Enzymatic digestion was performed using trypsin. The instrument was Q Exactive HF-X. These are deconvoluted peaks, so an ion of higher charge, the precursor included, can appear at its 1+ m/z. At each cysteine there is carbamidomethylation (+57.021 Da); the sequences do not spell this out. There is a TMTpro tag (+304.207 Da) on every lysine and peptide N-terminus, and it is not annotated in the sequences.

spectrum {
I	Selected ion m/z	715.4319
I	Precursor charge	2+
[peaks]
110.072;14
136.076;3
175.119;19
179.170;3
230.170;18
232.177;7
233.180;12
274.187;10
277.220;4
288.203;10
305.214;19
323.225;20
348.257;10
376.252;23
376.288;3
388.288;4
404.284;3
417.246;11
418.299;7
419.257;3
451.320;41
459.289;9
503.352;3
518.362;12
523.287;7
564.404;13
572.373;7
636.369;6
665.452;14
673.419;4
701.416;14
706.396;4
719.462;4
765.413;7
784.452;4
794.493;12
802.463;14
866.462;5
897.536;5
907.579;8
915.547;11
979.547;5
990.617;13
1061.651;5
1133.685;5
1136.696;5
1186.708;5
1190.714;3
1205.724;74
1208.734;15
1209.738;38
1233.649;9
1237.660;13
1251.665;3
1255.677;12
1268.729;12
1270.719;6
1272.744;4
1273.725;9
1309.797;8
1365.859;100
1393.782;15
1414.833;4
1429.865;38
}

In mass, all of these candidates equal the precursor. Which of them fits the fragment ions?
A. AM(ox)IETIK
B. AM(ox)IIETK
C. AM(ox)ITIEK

AM(ox)IETIK, labeled A. The number of matched b and y ions is 11 for A, 7 for B and 7 for C.

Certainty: 98%
Annotation:
305.214	whole tag
348.257	a1
376.252	b1
451.320	y1
459.289	b2-CH4SO
523.287	b2
564.404	y2
572.373	b3-CH4SO
636.369	b3
665.452	y3
701.416	b4-CH4SO
765.413	b4
794.493	y4
802.463	b5-CH4SO
866.462	b5
907.579	y5
915.547	b6-CH4SO
979.547	b6
990.617	y6-CH4SO
1429.865	prec